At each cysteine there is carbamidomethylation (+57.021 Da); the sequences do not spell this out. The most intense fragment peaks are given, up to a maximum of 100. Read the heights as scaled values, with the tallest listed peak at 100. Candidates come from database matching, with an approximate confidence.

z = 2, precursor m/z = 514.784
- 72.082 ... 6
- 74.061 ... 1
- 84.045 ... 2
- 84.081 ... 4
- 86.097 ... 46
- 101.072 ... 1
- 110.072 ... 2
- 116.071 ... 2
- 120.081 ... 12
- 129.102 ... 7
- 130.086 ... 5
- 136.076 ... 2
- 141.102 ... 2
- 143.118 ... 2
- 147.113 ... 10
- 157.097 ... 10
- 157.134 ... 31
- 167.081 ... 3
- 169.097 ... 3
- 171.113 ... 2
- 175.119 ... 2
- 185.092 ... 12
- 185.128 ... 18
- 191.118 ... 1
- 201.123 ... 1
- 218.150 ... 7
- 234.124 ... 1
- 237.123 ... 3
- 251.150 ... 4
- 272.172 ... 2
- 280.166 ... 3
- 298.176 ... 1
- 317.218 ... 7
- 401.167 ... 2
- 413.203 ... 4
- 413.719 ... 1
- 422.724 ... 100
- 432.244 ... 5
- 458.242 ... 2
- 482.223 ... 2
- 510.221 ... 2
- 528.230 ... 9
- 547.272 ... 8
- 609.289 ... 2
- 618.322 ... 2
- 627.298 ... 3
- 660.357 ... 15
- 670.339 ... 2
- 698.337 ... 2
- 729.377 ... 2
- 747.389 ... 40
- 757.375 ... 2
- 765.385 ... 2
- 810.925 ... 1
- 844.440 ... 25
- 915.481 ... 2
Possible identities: {"LAPSIDDVAK": 0.99}
Molecular formula: C45H77N11O16; Explained intensity: 88%; Cleavages seen: 9 of 9; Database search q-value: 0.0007; Stretches of unproven order: none
Peaks accounted for: {"147.113": "y1", "218.150": "y2", "317.218": "y3", "432.244": "y4", "547.272": "y5", "660.357": "y6", "747.389": "y7", "844.440": "y8", "422.724": "y8^2", "915.481": "y9", "458.242": "y9^2", "185.128": "b2", "129.102": "y1-H2O", "130.086": "y1-NH3", "201.123": "y2-NH3", "729.377": "y7-H2O", "413.719": "y8-H2O^2", "157.134": "a2", "141.102": "internal AP-CO", "143.118": "internal VA-CO", "157.097": "internal PS-CO", "167.081": "internal PS-H2O", "169.097": "internal AP", "171.113": "internal VA", "185.092": "internal PS", "280.166": "internal PSI-H2O", "298.176": "internal PSI", "401.167": "internal DDVA", "413.203": "internal PSID", "528.230": "internal PSIDD", "627.298": "internal PSIDDV", "72.082": "imm(V)", "84.081": "imm(K-NH3)", "86.097": "imm(L/I)"}

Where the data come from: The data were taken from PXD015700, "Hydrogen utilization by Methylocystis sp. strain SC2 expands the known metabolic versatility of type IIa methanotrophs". Sample source (organism): Methylocystis hydrogenophila. Sample conditions: strain: SC2; material: cells. Proteins were cut into peptides with trypsin. Instrument | Q Exactive.